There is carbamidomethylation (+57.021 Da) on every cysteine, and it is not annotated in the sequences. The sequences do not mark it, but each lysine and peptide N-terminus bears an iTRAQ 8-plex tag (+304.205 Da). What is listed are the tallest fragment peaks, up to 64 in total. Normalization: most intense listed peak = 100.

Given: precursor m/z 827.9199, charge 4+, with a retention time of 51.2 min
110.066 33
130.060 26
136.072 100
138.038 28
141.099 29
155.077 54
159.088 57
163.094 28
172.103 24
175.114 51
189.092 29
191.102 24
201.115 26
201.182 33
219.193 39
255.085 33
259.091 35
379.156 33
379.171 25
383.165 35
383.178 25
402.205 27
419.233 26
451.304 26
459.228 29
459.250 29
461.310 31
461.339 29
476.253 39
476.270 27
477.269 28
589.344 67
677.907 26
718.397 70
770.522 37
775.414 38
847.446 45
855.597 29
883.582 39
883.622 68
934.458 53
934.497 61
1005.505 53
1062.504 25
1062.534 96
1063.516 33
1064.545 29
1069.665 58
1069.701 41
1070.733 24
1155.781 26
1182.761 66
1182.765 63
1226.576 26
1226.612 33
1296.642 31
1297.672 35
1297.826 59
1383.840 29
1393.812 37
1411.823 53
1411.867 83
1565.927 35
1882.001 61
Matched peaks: 419.233 = y3, 476.270 = y4, 589.344 = y5, 718.397 = y6, 847.446 = y7, 934.458 = y8, 1005.505 = y9, 1062.534 = y10, 1296.642 = y12, 461.310 = b1, 770.522 = b4, 1069.665 = b6, 1182.765 = b7, 677.907 = b9^2, 1411.823 = b10, 1565.927 = b12, 459.228 = y4-NH3, 1393.812 = b10-H2O, 1882.001 = b15-H2O, 1383.840 = a10
Sequence: RPLVLWLN[Deamidated]GGPGCSSIAYGASEEIGPFR
P(correct): 0.90
Modifications: deamidation on N8; Matched intensity: 36%; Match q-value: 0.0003; Measured neutral mass: 3307.650 Da; Order not fixed by the main ion series: P2-V4, L5-W6, N8-G9, P11-G12, C13-I16, A17-Y18, P26-R28

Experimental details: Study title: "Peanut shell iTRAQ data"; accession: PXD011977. Origin (species): Arachis hypogaea. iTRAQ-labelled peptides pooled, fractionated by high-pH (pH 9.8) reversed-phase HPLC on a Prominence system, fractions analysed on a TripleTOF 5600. Sample conditions: run type: fraction series; material: shell; extract: high-pH reversed-phase peptide fraction; itraq channels: mixed treatment conditions. Peptides were generated by digestion with trypsin. Data acquired on TripleTOF 5600.